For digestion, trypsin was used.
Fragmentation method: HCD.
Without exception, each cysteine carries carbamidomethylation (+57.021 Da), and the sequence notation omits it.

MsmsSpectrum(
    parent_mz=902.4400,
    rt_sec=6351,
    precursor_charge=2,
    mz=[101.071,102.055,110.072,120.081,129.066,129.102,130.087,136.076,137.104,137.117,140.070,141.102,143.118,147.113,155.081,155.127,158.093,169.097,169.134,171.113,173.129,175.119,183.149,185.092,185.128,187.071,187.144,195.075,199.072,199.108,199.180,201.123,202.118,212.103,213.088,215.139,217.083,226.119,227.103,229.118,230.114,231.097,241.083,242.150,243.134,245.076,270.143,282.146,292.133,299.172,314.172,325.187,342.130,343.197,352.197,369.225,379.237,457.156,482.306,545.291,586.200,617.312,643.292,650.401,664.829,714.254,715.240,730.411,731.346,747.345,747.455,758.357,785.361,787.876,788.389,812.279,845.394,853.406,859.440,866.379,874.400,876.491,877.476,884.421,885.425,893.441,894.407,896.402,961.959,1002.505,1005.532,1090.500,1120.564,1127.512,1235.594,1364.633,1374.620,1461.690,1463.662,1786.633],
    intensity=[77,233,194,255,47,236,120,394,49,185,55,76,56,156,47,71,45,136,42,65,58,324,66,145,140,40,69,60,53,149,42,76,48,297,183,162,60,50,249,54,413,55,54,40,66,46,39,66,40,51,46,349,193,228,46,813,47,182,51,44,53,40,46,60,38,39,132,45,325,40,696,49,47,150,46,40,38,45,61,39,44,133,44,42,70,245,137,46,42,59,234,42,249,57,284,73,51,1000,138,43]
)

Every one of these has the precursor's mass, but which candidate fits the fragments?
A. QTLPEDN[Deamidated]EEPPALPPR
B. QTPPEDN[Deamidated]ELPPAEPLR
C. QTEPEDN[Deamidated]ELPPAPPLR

Answer: A

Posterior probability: 99%
Peak identities: 175.12 is y1, 369.23 is y3, 482.31 is y4, 650.40 is y6, 747.46 is y7, 876.49 is y8, 1005.53 is y9, 1120.56 is y10, 1235.59 is y11, 1364.63 is y12, 1461.69 is y13, 731.35 is y13++, 230.11 is b2, 343.20 is b3, 158.09 is y1-NH3, 352.20 is y3-NH3, 212.10 is b2-H2O, 213.09 is b2-NH3, 325.19 is b3-H2O, 101.07 is a1, 202.12 is a2, 893.44 is precursor-H2O++, 141.10 is int PA-CO, 169.10 is int PA, 185.13 is int AL, 187.14 is int TL-CO, 199.11 is int PE-CO, 215.14 is int TL, 217.08 is int ED-CO, 227.10 is int PE, 245.08 is int ED, 342.13 is int PED, 379.24 is int PPAL, 457.16 is int PEDN[Deamidated], 586.20 is int PEDN[Deamidated]E, 715.24 is int PEDN[Deamidated]EE, 102.06 is E immonium